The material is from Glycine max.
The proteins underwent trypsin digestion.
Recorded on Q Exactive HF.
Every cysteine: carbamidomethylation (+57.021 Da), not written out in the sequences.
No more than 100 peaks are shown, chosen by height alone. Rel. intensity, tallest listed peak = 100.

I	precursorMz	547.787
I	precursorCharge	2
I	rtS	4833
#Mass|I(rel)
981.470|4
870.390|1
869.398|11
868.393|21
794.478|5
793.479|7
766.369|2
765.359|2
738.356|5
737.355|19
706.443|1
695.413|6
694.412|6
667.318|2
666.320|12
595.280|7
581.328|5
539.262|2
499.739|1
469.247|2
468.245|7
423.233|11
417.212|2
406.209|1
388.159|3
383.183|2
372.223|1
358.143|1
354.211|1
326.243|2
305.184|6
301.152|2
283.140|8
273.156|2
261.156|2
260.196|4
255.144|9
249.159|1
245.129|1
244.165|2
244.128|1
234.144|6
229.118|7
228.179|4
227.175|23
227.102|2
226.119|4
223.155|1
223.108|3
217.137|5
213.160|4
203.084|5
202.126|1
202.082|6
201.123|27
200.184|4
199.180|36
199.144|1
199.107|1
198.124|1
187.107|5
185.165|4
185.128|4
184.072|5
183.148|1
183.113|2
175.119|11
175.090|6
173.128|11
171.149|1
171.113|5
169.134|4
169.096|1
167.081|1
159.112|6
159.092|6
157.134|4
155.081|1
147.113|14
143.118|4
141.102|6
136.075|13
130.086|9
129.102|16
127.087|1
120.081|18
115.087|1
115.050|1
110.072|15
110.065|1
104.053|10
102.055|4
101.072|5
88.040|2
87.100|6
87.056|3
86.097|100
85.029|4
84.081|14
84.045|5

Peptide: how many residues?
The peptide is 10 residues long.

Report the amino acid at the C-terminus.
Residue: arginine (R).

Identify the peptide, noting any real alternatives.
ILMAAGDTFR [0.99]

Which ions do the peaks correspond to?
86.10 is imm. L/I; 87.10 is imm. L/I iso1; 88.04 is imm. D; 104.05 is imm. M; 120.08 is imm. F; 175.09 is MA-28 internal; 175.12 is y1; 199.18 is a2; 200.18 is a2 iso1; 203.08 is MA internal; 217.14 is LM-28 internal; 227.18 is b2; 228.18 is b2 iso1; 245.13 is LM internal; 406.21 is y3-17; 423.23 is y3; 595.28 is y5; 666.32 is y6; 667.32 is y6 iso1; 737.36 is y7; 738.36 is y7 iso1; 868.39 is y8; 869.40 is y8 iso1; 981.47 is y9
Probably co-isolated: GGSVVLLYASK, charge 2, m/z 547.32; its peaks: 115.05 is b2; 147.11 is y1; 202.08 is b3; 234.14 is y2; 301.15 is b4; 305.18 is y3; 468.25 is y4; 581.33 is y5; 694.41 is y6; 793.48 is y7